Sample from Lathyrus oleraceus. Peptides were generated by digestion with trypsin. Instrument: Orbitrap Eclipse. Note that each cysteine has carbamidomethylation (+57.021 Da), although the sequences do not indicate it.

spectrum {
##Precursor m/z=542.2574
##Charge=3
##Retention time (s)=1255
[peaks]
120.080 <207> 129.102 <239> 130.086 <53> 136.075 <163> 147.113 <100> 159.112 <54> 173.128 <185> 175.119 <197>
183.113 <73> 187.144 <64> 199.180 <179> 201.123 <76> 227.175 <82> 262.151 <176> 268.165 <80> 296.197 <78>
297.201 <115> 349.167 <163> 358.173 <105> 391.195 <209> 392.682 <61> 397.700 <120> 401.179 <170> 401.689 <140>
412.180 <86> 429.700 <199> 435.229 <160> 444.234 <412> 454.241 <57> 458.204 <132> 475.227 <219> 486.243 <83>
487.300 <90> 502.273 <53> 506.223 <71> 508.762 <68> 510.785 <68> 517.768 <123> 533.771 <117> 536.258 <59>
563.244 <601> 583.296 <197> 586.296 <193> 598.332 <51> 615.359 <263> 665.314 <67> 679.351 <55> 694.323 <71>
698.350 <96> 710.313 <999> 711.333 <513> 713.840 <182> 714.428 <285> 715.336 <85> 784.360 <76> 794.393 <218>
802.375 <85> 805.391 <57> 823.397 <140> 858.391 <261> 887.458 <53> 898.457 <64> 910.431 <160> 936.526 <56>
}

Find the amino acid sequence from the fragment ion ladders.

The precursor ion (m/z 542.2574, charge 3+) has a neutral mass of 1623.750 Da.

y series, C-terminal residue first, counted from water plus a proton (19.018):
y1 175.119: +156.101 = R
y2 262.151: +87.032 = S
y3 391.195: +129.044 = E
y4 506.223: +115.028 = D
y5 563.244: +57.021 = G
y6 710.313: +147.069 = F
y7 823.397: +113.084 = L/I
y8 910.431: +87.034 = S
Step from the final y ion to the whole peptide (MH+): 714.33 = a gap, not read here

The b series goes from the N-terminus, and its starting value is a proton (1.007):
b(n) 401.179: +400.172 = a gap, not read here
b(n) 458.204: +57.025 = G
b(n) 586.296: +128.092 = K
b(n) 715.336: +129.040 = E
b(n) 802.375: +87.039 = S

Combined: [400.172 Da]GKESLFGDESR. These steps give only the mass of each gap. L is written for L/I.

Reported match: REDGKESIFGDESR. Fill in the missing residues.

RED accounts for the 400.172 gap (calc. 400.171).
Its calculated mass is 1623.749 Da, and the precursor gives 1623.750.

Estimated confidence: 99%
Labelled peaks: [(120.08, "Imm-F"), (173.13, "int SI-CO"), (175.12, "y1"), (183.11, "int SI-H2O"), (201.12, "int SI"), (262.15, "y2"), (349.17, "b6-H2O^2"), (358.17, "b6^2"), (391.20, "y3"), (392.68, "b7-H2O^2"), (401.18, "b3"), (401.69, "b7^2"), (458.20, "b4"), (506.22, "y4"), (536.26, "precursor-H2O^3"), (563.24, "y5"), (586.30, "b5"), (710.31, "y6"), (715.34, "b6"), (784.36, "b7-H2O"), (802.38, "b7"), (805.39, "y7-H2O"), (823.40, "y7"), (910.43, "y8")]